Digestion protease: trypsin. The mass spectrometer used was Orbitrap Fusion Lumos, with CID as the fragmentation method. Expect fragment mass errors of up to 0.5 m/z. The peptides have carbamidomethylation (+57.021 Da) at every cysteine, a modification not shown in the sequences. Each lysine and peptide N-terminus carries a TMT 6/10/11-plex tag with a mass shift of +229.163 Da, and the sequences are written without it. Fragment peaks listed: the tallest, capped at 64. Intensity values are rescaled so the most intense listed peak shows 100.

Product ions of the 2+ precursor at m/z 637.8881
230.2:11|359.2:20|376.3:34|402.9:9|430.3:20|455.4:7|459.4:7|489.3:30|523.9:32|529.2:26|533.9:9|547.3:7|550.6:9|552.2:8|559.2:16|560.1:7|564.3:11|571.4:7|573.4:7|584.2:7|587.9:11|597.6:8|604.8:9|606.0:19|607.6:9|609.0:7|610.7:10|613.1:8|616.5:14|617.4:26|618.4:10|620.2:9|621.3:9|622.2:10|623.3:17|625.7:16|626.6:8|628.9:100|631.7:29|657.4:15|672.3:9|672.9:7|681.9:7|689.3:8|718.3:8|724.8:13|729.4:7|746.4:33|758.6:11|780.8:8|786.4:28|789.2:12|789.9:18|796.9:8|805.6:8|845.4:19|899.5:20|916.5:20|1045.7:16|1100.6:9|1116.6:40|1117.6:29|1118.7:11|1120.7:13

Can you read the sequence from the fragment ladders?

The precursor is at m/z 637.8881, its charge is 2+, and its neutral mass is 1273.762 Da.

The y series is read from the C-terminus and starts from water plus a proton (19.018):
y1 376.3: +357.3 = K(+229.16)
y2 489.3: +113.0 = L/I
y4 746.4: +257.1 = a gap that could be A + W, or C(+57.02) + P, or E + Q, or R + T
y5 845.4: +99.0 = V
y6 916.5: +71.1 = A
Gap from the last y ion to MH+: 358.3 = E with the terminal +229.16

b series, reading in from the N-terminus, initial value a proton (1.007):
b1 359.2: +358.2 = E with the terminal +229.16
b2 430.3: +71.1 = A
b3 529.2: +98.9 = V
b4 657.4: +128.2 = Q
b5 786.4: +129.0 = E
b6 899.5: +113.1 = L/I
From the last b ion to the whole peptide (MH+ - H2O): 357.3 = K(+229.16)

matched_peptide = EAVQELK; calculated_mass = 1273.765 Da. Caveat: nothing in these steps tells L from I.

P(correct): 0.99
Peaks accounted for: 359.2 b1; 376.3 y1; 430.3 b2; 489.3 y2; 529.2 b3; 628.9 precursor-H2O^2+; 657.4 b4; 729.4 y4-NH3; 746.4 y4; 786.4 b5; 845.4 y5; 899.5 b6; 916.5 y6